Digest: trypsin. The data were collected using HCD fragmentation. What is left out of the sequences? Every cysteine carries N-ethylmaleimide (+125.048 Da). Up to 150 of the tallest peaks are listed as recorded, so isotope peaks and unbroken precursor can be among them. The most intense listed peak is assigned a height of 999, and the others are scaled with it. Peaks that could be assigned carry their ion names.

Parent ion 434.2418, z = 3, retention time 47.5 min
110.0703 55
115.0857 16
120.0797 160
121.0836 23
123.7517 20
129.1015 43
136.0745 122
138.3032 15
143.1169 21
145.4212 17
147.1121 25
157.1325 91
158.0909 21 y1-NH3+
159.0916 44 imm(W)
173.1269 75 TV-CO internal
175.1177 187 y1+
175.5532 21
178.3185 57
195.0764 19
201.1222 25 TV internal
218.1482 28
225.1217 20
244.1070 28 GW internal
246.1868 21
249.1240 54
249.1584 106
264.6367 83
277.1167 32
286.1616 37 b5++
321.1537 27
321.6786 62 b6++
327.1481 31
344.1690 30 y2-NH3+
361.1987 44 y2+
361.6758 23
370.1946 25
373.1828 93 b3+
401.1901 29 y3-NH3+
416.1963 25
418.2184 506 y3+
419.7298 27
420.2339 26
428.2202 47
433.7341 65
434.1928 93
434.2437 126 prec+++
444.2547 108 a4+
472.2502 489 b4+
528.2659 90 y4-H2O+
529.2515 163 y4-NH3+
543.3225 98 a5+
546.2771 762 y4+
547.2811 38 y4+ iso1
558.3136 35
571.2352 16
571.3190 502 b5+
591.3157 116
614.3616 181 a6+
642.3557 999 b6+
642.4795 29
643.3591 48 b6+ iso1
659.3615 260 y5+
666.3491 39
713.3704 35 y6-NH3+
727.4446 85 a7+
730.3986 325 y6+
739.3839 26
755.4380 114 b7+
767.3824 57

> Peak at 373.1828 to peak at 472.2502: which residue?
Taking the difference yields 99.0674, in agreement with valine (V), residue mass 99.0684.

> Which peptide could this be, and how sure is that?
1) RDTVVAIQGWR (99%)

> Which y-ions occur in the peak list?
y1, y2, y3, y4, y5 and y6.

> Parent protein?
Pyruvate kinase (Rt10032_c21g6476, A0A511KQ11, Rhodotorula toruloides), residues 533 to 543; the same sequence is also encoded elsewhere (other genes: 2).